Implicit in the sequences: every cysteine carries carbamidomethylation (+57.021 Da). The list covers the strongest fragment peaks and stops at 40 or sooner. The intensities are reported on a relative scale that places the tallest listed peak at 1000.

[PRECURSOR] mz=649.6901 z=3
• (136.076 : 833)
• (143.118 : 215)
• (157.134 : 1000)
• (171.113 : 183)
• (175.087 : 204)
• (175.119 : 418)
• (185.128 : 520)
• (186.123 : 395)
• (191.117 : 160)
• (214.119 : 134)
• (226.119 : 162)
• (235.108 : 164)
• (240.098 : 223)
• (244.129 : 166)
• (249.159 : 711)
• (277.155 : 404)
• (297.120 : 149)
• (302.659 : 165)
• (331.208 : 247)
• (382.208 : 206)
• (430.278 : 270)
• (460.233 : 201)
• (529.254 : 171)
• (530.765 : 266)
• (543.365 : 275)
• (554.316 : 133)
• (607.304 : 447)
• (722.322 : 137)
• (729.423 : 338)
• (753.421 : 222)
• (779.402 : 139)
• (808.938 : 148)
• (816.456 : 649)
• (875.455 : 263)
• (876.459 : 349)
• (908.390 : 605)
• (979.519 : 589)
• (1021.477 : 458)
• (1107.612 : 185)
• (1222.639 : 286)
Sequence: ALEQGIIDKYSGEIVGVR (confident, 99%)
Molecular formula: C86H143N23O28
Precursor error: +0.6 ppm
Intensity explained: 52%
Protein match: Expressed conserved protein (EmuJ_000701500, A0A068Y8B9)
Residues: 3091-3108
Taxon: Echinococcus multilocularis
Measured neutral mass: 1946.048 Da
Peak labels:
136.076  imm(Y)
143.118  int GI-CO
157.134  a2
171.113  int GI
175.119  y1
185.128  b2
244.129  int DK
331.208  y3
430.278  y4
543.365  y5
554.316  y10 2+
729.423  y7
753.421  y14 2+
808.938  b15 2+
816.456  y8
979.519  y9
1107.612  y10
1222.639  y11

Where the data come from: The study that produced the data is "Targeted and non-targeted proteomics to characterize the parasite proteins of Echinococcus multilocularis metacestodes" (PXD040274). Species: Echinococcus multilocularis. Experimental condition: material: metacestode vesicle tissue; method: nanoLC C18, Q Exactive, data-dependent label-free. The enzyme used for digestion was trypsin. Acquired with HCD fragmentation.